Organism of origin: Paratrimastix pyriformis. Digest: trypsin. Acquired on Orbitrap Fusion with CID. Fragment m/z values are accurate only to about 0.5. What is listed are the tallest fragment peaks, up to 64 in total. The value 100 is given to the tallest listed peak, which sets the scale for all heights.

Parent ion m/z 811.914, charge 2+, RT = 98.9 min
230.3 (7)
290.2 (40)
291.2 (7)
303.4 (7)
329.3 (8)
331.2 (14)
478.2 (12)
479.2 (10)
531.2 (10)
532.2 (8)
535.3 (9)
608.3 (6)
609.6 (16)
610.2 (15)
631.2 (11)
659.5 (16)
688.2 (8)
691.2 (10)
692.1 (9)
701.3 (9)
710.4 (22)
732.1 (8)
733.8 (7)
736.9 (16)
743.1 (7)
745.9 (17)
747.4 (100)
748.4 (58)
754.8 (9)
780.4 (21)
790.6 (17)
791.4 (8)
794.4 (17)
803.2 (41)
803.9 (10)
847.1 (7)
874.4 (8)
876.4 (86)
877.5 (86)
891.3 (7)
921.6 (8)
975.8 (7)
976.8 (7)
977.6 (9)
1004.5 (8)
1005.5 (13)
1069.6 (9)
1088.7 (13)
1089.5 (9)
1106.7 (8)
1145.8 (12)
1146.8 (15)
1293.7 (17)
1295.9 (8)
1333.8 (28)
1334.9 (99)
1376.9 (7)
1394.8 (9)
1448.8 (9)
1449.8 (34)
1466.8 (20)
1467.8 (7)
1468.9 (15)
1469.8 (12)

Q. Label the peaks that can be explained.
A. 290.2 [y_2 +DR] | 876.4 [y_8] | 1088.7 [y_10 +PD] | 1145.8 [y_11 +G] | 331.2 [b_1 +(+229.16)-T] | 478.2 [b_2 +F] | 535.3 [b_3 +G] | 747.4 [b_5 +PD] | 891.3 [b_7 +GS] | 1004.5 [b_8 +I] | 1333.8 [b_11 +TLD] | 1448.8 [b_12 +D] | 303.4 [a_1] | 803.2 [prec-H2O++] | 748.4 [b_5 isotope] | 1089.5 [y_10 isotope]

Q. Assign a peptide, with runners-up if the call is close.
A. (+229.16)-TFGPDGSITLDDR
Probability correct: 0.99